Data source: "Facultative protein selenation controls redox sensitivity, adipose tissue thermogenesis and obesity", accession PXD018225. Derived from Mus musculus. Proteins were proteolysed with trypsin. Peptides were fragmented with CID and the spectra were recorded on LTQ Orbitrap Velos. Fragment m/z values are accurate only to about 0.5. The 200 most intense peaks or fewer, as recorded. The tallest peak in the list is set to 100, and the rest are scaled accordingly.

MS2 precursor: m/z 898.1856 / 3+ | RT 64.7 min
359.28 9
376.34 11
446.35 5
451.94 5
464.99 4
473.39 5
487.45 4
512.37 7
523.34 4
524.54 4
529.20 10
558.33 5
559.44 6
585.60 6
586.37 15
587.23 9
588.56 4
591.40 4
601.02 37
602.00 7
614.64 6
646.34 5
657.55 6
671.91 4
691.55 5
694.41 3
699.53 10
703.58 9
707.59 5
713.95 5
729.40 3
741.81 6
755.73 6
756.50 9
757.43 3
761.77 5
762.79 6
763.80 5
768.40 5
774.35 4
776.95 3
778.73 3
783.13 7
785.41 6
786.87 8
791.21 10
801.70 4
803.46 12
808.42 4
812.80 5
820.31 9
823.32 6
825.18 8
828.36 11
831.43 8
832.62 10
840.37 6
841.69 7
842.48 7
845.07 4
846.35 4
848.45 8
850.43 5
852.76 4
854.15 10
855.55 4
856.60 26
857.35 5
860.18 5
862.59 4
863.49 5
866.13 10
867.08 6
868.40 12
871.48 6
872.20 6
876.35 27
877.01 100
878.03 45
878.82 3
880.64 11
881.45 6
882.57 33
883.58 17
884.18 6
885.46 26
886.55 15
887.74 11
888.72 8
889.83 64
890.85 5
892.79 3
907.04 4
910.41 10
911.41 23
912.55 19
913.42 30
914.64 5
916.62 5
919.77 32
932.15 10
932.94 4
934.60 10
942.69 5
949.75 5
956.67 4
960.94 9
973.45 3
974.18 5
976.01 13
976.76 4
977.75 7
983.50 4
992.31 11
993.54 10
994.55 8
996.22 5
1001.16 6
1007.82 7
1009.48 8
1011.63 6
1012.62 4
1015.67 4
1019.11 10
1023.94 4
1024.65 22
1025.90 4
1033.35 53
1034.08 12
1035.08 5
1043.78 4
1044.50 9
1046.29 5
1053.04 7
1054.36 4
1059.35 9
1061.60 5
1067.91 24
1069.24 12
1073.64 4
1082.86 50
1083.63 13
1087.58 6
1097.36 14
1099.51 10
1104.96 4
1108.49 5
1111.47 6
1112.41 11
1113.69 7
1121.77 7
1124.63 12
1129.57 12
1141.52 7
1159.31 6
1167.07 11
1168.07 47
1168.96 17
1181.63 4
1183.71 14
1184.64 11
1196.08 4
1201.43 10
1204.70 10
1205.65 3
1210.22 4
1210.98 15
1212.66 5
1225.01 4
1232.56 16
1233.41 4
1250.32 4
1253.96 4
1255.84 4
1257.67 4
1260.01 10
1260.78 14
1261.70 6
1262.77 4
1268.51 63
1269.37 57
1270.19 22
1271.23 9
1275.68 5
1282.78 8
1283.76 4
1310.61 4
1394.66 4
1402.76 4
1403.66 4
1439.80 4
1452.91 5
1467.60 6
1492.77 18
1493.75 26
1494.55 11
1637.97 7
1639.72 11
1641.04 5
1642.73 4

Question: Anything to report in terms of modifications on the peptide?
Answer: Yes. Modification list: a TMT 6/10/11-plex tag on the N-terminus.

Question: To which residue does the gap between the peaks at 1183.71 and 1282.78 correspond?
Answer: Difference 99.07, in line with valine (V) (residue mass 99.07).

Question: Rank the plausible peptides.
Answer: [TMT6plex]-ESLSGQAAARPLVATVGLNVPASVR [99%]

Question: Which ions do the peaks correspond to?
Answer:
1033.35 b(19)++
1082.86 b(20)++
1168.07 y(24)++
601.02 b(10)++
919.77 b(17)++
885.46 b(7)-NH3+
1067.91 y(22)++
1492.77 y(15)+
886.55 b(7)-NH3+ isotope
1183.71 y(12)+
976.01 b(18)++
1124.63 y(23)++
803.46 a(6)+
1184.64 y(12)+ isotope
832.62 b(15)-H2O++
791.21 b(14)++
529.20 y(5)+
1260.01 b(24)++
359.28 b(1)+
1044.50 b(9)+
703.58 b(5)+
1282.78 y(13)+
831.43 b(6)+
559.44 b(3)+
1011.63 y(10)+
446.35 b(2)+
646.34 b(4)+
1012.62 y(10)+ isotope
1283.76 y(13)+ isotope
855.55 y(8)+
973.45 b(8)+

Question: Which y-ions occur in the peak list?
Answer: y5, y8, y10, y12, y13, y15, y22, y23 and y24.